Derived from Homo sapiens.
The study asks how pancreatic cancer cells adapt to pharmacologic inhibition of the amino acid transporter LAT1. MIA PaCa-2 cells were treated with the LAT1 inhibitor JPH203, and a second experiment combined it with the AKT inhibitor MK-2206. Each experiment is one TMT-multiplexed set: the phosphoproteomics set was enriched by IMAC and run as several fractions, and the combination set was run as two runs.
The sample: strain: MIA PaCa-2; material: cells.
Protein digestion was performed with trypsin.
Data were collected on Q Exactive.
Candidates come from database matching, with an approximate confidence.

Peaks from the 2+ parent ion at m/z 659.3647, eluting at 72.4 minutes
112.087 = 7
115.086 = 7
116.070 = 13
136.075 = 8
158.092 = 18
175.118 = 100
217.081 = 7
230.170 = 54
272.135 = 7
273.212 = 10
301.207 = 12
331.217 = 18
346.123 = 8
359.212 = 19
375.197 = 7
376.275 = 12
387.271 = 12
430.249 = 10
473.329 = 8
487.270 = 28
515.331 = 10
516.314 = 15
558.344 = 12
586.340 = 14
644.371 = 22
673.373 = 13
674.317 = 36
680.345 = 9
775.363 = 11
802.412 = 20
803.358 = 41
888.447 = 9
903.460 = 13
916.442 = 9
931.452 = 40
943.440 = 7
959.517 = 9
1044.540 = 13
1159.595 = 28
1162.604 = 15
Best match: [TMT6plex]-EQVSEELVR
Match confidence: 0.99
Calculated monoisotopic mass: 1316.7139 Da | Matched intensity: 59% | Cleavages seen: 8 of 8 | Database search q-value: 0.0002 | From protein: Rab GTPase-binding effector protein 1 (RABEP1, Q15276) | Organism: Homo sapiens | Residues whose order the peaks leave open: none
Identified fragments:
imm(R-NH3) 112.087
y1-NH3 158.092
y1 175.118
int. SE 217.081
intact tag 230.170
a1 331.217
int. SEE 346.123
b1 359.212
y3 387.271
b2 487.270
y4 516.314
a3 558.344
b3 586.340
b4 673.373
b5 802.412
a6 903.460
b6 931.452
y8 959.517
b7 1044.540